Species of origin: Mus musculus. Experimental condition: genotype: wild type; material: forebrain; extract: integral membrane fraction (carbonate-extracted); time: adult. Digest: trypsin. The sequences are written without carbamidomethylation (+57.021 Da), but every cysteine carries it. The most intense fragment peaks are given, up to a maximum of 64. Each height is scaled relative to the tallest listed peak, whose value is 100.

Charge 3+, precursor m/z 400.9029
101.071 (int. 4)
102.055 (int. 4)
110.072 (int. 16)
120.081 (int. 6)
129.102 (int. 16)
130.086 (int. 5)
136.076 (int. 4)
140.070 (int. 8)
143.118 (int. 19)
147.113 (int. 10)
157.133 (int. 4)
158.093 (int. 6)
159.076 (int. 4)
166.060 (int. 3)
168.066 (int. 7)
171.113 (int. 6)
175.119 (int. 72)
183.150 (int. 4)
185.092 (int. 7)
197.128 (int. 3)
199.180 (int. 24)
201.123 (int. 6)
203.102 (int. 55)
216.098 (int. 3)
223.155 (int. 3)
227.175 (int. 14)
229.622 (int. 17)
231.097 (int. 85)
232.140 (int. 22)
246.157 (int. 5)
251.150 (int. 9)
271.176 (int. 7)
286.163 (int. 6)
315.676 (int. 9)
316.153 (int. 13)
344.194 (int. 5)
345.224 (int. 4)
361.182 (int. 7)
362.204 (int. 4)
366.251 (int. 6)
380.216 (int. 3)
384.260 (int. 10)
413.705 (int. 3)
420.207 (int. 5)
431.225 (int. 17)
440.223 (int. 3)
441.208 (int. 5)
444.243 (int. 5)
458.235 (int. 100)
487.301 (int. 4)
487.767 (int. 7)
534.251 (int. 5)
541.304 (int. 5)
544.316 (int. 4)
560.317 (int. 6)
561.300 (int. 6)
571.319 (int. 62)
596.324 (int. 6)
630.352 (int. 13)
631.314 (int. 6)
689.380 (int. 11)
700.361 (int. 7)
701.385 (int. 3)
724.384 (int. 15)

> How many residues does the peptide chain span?
A total of 10 residues.

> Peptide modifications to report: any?
No reportable modification.

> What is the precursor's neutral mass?
1199.687 Da, obtained as 3 × (m/z − 1.00728).

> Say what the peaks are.
175.119: y1
246.157: y2
345.224: y3
596.324: y5
724.384: y6
431.225: y7++
487.767: y8++
227.175: b2
158.093: y1-NH3
199.180: a2
101.071: imm(Q)
110.072: imm(H)

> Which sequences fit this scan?
LLLHQNHVAR
Estimated confidence: 0.99
Next best: none found
Probably mixed in: TELPEGR [z=2] - b2 231.097, y2 232.140, y3 361.182, y4 458.235, y5 571.319, y6 700.361